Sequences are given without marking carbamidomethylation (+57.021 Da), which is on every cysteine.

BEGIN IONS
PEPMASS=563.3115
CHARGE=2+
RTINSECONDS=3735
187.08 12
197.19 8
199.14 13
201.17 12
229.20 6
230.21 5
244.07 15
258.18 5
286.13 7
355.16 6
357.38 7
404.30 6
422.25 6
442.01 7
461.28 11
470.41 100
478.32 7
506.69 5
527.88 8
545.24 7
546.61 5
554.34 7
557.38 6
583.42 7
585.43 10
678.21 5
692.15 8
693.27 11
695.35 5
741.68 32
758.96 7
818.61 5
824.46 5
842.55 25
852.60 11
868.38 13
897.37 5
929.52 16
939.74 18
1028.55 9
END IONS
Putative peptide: ADPTGVLDLPK
Confidence: confident
Elemental formula: C50H84N12O17
Share of listed intensity explained: 54%
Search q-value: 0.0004
Measured neutral mass: 1124.608 Da
Fragment ions: 470.41: y9++, 741.68: y7, 842.55: y8, 939.74: y9, 244.07: y2, 187.08: b2, 461.28: y9-H2O++, 585.43: y5, 527.88: y10++, 357.38: y3, 554.34: precursor-H2O++, 824.46: y8-H2O

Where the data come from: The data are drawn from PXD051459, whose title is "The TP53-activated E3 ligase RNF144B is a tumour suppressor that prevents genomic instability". This sample is of Mus musculus origin. Recorded for this sample: material: oncogene-expressing (E1A, HRas G12V) mouse embryonic fibroblasts; genotype: Rnf144b knockdown (shRNA); medium: DMEM with 10% FBS. For digestion, trypsin was used. Fragmentation was carried out by HCD, with Orbitrap Eclipse as the instrument. Fragment tolerance: 0.5 m/z.